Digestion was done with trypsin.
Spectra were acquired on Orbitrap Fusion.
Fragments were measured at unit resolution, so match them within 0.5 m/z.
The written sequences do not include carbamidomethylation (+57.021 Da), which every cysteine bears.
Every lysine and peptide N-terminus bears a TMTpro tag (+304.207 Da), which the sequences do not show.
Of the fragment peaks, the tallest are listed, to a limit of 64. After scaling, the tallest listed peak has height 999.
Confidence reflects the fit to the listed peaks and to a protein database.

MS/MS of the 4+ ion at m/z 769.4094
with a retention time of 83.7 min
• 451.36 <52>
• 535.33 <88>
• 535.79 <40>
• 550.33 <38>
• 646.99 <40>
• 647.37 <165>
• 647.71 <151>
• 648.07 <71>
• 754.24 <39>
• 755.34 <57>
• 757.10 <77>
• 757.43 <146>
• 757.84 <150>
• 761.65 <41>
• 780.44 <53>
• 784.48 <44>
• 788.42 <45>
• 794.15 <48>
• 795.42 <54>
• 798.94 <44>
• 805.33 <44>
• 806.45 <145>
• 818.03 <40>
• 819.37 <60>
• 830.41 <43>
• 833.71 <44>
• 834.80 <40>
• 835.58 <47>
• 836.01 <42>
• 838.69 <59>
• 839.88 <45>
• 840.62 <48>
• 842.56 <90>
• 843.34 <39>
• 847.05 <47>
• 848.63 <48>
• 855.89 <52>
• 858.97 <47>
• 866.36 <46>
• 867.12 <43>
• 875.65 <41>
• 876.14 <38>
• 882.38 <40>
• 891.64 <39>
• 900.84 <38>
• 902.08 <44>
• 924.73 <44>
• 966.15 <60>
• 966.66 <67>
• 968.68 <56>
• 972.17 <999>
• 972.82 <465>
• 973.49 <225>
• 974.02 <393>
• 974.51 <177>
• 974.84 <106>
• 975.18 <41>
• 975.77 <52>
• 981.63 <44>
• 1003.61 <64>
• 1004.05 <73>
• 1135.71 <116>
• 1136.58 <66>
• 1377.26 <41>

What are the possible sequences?
AWEDTLDKYCDREYAVK
Confidence: 99%

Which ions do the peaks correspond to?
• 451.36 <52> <y1>
• 535.33 <88> <y6²⁺>
• 535.79 <40> <none>
• 550.33 <38> <y2>
• 646.99 <40> <none>
• 647.37 <165> <y10³⁺>
• 647.71 <151> <none>
• 648.07 <71> <none>
• 754.24 <39> <none>
• 755.34 <57> <none>
• 757.10 <77> <none>
• 757.43 <146> <y13³⁺>
• 757.84 <150> <none>
• 761.65 <41> <none>
• 780.44 <53> <none>
• 784.48 <44> <none>
• 788.42 <45> <b4-H2O>
• 794.15 <48> <none>
• 795.42 <54> <none>
• 798.94 <44> <none>
• 805.33 <44> <none>
• 806.45 <145> <b4>
• 818.03 <40> <none>
• 819.37 <60> <none>
• 830.41 <43> <none>
• 833.71 <44> <none>
• 834.80 <40> <none>
• 835.58 <47> <none>
• 836.01 <42> <none>
• 838.69 <59> <none>
• 839.88 <45> <none>
• 840.62 <48> <none>
• 842.56 <90> <b15³⁺>
• 843.34 <39> <none>
• 847.05 <47> <none>
• 848.63 <48> <none>
• 855.89 <52> <none>
• 858.97 <47> <none>
• 866.36 <46> <none>
• 867.12 <43> <none>
• 875.65 <41> <none>
• 876.14 <38> <none>
• 882.38 <40> <none>
• 891.64 <39> <none>
• 900.84 <38> <none>
• 902.08 <44> <none>
• 924.73 <44> <none>
• 966.15 <60> <none>
• 966.66 <67> <none>
• 968.68 <56> <none>
• 972.17 <999> <none>
• 972.82 <465> <none>
• 973.49 <225> <none>
• 974.02 <393> <none>
• 974.51 <177> <none>
• 974.84 <106> <none>
• 975.18 <41> <none>
• 975.77 <52> <none>
• 981.63 <44> <none>
• 1003.61 <64> <none>
• 1004.05 <73> <none>
• 1135.71 <116> <none>
• 1136.58 <66> <none>
• 1377.26 <41> <none>

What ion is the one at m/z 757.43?
The identity of the m/z 757.43 peak is y13³⁺: the last 13 residues (TLDKYCDREYAVK), charge 3+.